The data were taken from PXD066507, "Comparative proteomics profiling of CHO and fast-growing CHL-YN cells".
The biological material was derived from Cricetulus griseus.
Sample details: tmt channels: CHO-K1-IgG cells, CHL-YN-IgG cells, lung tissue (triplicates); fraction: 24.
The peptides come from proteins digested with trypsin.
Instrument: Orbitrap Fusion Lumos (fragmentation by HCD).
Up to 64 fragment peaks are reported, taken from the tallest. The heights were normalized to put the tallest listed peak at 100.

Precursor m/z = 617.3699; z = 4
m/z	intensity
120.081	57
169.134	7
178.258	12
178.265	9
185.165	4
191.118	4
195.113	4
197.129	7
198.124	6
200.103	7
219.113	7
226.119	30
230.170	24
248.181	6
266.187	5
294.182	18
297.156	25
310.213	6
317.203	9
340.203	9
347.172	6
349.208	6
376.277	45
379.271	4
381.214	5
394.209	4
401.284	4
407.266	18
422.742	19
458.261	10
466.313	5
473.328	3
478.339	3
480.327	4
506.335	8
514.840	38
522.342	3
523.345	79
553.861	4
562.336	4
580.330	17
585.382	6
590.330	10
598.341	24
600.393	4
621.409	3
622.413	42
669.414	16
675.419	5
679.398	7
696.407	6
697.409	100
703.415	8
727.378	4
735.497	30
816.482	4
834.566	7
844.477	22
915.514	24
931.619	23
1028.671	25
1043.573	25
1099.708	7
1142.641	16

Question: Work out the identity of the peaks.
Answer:
mz,ion
120.081,immonium F
169.134,internal VP-CO
191.118,internal FA-CO
195.113,internal PP
197.129,internal VP
198.124,internal PQ-CO
200.103,internal AQ
219.113,internal FA
226.119,internal PQ
230.170,tag ion
294.182,internal PPV
297.156,internal PQA
310.213,internal PVL
317.203,b1+
347.172,internal FAQ
376.277,y1+
381.214,internal PPSV
394.209,internal PQAP
407.266,internal PPVL
466.313,y6++
506.335,internal PPVLV
514.840,y7++
523.345,y2+
580.330,b4-H2O+
590.330,internal PQAPPV
598.341,b4+
622.413,y3+
669.414,a5+
679.398,b5-H2O+
697.409,b5+
735.497,y4+
816.482,a6+
834.566,y5+
844.477,b6+
915.514,b7+
931.619,y6+
1028.671,y7+
1043.573,b8+
1099.708,y8+
1142.641,b9+

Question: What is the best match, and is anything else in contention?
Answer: [TMT6plex]-SPPSVFAQVPQAPPVLVFK[TMT6plex]
Posterior probability: 0.99

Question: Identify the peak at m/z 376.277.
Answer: It is y1+ at m/z 376.277: the last residue (K), charge 1+.

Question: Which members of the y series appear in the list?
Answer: y1, y2, y3, y4, y5, y6, y7 and y8.

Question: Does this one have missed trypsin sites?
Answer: Count: 0.

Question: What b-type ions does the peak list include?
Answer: b1, b4, b5, b6, b7, b8 and b9.